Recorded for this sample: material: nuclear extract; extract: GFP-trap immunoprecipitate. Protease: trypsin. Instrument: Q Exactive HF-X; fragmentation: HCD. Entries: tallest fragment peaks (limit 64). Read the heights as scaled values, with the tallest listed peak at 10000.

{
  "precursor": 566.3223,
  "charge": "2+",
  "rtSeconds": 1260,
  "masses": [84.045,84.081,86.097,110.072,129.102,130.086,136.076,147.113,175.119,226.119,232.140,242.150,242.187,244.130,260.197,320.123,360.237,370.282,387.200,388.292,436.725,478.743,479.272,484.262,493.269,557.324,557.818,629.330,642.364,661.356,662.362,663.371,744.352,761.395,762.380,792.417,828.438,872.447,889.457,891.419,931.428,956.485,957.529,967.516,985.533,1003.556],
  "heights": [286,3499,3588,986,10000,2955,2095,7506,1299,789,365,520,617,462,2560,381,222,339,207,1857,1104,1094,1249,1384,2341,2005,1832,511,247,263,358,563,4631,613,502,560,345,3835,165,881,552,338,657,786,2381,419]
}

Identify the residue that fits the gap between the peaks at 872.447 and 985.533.
With a residue mass of 113.084, leucine or isoleucine (L/I) matches the gap of 113.086.

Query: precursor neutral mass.
Evaluating 2 × (m/z − 1.00728) gives 1130.630 Da.

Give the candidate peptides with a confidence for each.
TERELDKIK
Probability: 98%

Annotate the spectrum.
84.045 -> Imm-E-H2O; 84.081 -> Imm-K-NH3; 86.097 -> Imm-L/I; 129.102 -> y1-H2O; 130.086 -> y1-NH3; 147.113 -> y1; 242.187 -> y2-H2O; 244.130 -> internal DK; 260.197 -> y2; 370.282 -> y3-H2O; 387.200 -> b3; 388.292 -> y3; 436.725 -> b7++; 484.262 -> b8-H2O++; 493.269 -> b8++; 629.330 -> b5; 744.352 -> b6; 872.447 -> b7; 967.516 -> b8-H2O; 985.533 -> b8